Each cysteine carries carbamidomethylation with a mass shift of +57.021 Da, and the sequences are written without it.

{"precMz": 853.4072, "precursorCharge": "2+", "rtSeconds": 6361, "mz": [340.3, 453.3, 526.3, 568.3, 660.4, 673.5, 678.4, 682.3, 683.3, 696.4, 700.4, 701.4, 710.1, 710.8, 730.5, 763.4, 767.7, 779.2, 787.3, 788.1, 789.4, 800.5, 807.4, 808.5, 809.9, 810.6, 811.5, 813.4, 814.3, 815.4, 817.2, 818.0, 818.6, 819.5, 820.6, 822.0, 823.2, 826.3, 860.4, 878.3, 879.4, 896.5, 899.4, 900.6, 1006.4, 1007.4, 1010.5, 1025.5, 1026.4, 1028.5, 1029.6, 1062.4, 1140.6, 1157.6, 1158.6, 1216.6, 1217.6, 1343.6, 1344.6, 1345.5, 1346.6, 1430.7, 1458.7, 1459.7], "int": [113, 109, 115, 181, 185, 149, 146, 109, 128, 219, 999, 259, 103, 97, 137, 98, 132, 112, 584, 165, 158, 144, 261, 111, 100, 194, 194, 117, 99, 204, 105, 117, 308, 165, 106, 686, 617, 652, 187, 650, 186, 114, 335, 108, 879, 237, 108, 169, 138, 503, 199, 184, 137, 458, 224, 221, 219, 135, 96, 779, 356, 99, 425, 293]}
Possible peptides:
- AGFSWEEAKPLEIDN (prob. 0.99)
Modified residues: none
Error: +0.2 ppm
Intensity explained: 59%
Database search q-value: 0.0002
Stretches of unproven order: G2-F3, P10-L11
Peak assignments: 700.4: y6; 899.4: y8; 1028.5: y9; 1157.6: y10; 1343.6: y11; 1430.7: y12; 818.0: y14++; 807.4: b7; 878.3: b8; 1006.4: b9; 1216.6: b11; 1345.5: b12; 673.5: b12++; 1458.7: b13; 787.3: b14++; 682.3: y6-H2O; 683.3: y6-NH3; 1010.5: y9-H2O; 1140.6: y10-NH3; 860.4: b8-H2O; 701.4: y6 isotope; 808.5: b7 isotope; 879.4: b8 isotope; 900.6: y8 isotope; 1007.4: b9 isotope; 1029.6: y9 isotope; 1158.6: y10 isotope; 1344.6: y11 isotope; 1346.6: b12 isotope; 1459.7: b13 isotope

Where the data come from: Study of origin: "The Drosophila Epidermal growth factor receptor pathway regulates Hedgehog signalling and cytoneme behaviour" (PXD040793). The sample material stems from Drosophila melanogaster. Sample conditions: material: whole larvae; genotype: act-Gal4, Gal80ts > UAS-Ihog-RFP; treatment: RFP-Trap pull-down of Ihog-RFP; time: 18 h transgene expression; extract: RFP-Trap immunoprecipitate. Digestion: trypsin. Spectra from LTQ Orbitrap Velos, fragmentation method CID. Fragment m/z values are accurate only to about 0.5.